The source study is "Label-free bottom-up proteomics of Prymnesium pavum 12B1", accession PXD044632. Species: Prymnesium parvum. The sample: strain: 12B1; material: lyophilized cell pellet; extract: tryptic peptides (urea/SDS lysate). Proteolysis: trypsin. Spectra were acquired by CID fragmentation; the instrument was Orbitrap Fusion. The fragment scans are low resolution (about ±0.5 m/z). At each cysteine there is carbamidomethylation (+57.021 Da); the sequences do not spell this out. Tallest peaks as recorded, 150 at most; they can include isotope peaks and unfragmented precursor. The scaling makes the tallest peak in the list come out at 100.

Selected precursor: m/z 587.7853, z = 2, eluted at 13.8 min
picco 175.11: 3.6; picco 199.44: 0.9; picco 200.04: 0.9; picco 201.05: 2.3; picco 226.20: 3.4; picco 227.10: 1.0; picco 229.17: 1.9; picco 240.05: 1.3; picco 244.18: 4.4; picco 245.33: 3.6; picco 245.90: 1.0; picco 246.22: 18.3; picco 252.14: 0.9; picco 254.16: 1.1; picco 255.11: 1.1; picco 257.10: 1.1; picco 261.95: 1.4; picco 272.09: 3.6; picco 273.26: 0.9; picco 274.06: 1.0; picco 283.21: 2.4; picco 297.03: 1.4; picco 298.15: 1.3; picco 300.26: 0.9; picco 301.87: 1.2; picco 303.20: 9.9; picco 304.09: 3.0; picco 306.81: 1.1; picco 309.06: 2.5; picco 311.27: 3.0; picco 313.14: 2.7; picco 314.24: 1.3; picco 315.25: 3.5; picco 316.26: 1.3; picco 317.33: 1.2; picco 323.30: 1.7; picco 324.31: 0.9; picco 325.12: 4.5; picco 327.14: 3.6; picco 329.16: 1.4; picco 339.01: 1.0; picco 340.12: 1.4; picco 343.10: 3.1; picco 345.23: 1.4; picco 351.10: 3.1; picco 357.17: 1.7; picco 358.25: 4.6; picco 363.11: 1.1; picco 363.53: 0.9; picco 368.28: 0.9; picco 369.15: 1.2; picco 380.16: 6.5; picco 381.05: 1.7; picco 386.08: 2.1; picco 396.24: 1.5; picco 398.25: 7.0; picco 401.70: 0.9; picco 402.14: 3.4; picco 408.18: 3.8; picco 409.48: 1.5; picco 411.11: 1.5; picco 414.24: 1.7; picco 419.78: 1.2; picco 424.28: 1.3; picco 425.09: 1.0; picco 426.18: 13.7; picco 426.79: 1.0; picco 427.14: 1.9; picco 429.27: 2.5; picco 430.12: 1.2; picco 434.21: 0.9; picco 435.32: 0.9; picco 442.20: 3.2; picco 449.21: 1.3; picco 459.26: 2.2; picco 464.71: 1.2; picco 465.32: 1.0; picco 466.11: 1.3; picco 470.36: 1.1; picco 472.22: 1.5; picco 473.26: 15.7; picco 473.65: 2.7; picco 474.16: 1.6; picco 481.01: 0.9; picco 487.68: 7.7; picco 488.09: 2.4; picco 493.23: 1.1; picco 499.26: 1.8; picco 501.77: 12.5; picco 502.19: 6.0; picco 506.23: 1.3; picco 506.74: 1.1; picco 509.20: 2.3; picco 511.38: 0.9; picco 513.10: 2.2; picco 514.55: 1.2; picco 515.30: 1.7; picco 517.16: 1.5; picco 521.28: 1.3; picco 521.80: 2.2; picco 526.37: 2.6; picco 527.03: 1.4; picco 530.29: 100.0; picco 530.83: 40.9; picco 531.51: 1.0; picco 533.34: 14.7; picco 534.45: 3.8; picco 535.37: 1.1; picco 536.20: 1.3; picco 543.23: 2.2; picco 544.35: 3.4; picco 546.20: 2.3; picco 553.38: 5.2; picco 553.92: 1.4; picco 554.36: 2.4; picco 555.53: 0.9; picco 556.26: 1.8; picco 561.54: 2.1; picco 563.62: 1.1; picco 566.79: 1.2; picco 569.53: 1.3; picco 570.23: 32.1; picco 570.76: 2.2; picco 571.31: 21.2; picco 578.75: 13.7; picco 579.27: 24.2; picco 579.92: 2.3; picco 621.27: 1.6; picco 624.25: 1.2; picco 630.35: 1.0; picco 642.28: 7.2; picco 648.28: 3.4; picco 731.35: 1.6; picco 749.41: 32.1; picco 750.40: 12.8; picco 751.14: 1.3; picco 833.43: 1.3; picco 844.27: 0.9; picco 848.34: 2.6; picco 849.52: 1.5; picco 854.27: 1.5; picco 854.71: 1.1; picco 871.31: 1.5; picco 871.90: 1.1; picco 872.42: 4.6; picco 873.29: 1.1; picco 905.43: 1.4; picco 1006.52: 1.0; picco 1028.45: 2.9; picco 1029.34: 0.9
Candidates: {"DGPGVTDTERK": 0.99}
Modifications: none
Monoisotopic mass: 1173.5626 Da
Precursor mass error: -5.6 ppm
Explained intensity: 40%
Bonds covered: 8 of 10
Protein match: Uncharacterized protein (AB1Y20_011272, A0AB34INT6)
Order taken from the database: P3-G4, T8-E9
Annotation:
303.20	y_2
309.06	b_4-H2O
327.14	b_4
398.25	a_5
408.18	b_5-H2O
426.18	b_5
501.77	y_9^2+
509.20	b_6-H2O
530.29	y_10^2+
533.34	y_4
534.45	y_4 isotope
578.75	prec-H2O^2+
642.28	b_7
648.28	y_5
749.41	y_6
750.40	y_6 isotope
872.42	b_9
873.29	b_9 isotope
1028.45	b_10
1029.34	b_10 isotope